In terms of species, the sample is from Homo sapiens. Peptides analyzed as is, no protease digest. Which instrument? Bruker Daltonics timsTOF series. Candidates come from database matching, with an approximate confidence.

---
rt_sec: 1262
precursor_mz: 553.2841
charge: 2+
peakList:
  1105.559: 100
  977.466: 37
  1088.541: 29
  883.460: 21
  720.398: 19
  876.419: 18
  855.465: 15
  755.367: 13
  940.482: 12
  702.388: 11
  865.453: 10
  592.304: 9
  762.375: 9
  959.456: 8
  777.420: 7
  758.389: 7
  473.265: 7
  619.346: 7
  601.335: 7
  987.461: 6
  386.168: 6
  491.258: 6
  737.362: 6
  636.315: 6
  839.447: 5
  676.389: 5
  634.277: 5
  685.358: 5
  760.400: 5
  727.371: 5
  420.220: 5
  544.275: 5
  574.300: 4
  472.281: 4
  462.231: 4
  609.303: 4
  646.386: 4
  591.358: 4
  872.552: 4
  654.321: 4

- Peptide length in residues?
  The peptide is 9 residues long.

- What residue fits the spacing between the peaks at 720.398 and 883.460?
  Peak-to-peak difference 163.062; matches tyrosine (Y), residue mass 163.063.

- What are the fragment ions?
  y3 386.168; y5 634.277; y6 762.375; y7 876.419; y8 977.466; b4 472.281; b5 619.346; b6 720.398; b7 883.460; b8 940.482; y8-H2O 959.456; b5-H2O 601.335; b6-H2O 702.388; b7-H2O 865.453; b8-NH3^2+ 462.231; a5 591.358; a7 855.465; precursor-H2O^2+ 544.275; precursor 1105.559; int TNKF 491.258

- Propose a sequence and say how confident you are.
  KTNKFTYGF
Est. probability: 0.99

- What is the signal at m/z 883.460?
  The ion b7 accounts for m/z 883.460: the first 7 residues (KTNKFTY), charge 1+.

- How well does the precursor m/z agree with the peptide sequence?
  The error is -6.1 ppm, given a calculated m/z of 553.2875.